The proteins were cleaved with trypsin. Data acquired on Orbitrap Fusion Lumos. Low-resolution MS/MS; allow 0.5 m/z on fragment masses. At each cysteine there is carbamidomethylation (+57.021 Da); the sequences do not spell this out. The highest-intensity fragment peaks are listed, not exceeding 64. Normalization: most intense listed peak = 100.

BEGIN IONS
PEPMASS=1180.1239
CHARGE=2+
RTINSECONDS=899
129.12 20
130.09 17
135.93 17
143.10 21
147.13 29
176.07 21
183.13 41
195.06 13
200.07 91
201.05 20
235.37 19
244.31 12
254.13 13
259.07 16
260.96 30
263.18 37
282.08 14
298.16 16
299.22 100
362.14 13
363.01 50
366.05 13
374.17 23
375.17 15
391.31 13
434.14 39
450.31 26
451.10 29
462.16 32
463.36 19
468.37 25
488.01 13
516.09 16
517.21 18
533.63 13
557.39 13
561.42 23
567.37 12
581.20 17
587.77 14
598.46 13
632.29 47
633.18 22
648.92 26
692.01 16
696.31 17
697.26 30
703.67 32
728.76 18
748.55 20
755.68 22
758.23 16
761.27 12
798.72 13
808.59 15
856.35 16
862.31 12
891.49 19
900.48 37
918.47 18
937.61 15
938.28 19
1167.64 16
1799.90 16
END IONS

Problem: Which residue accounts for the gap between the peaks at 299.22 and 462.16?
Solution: Gap 162.94: tyrosine (Y), residue mass 163.06.

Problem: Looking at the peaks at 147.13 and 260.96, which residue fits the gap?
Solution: Taking the difference yields 113.83, in agreement with asparagine (N), residue mass 114.04.

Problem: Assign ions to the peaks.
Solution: 147.13 y1, 260.96 y2, 374.17 y3, 632.29 y5, 761.27 y6, 862.31 y7, 200.07 b2, 299.22 b3, 462.16 b4, 561.42 b5, 129.12 y1-H2O, 183.13 b2-NH3, 282.08 b3-NH3, 434.14 a4, 135.93 Imm-Y, 633.18 y5 isotope

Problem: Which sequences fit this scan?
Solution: AQVYVPLKELLNETEEEINK
Est. probability: 0.99

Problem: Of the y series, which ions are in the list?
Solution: y1, y2, y3, y5, y6 and y7.

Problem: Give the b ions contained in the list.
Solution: b2, b3, b4 and b5.

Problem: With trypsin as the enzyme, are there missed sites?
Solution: 1, C-terminal to K8.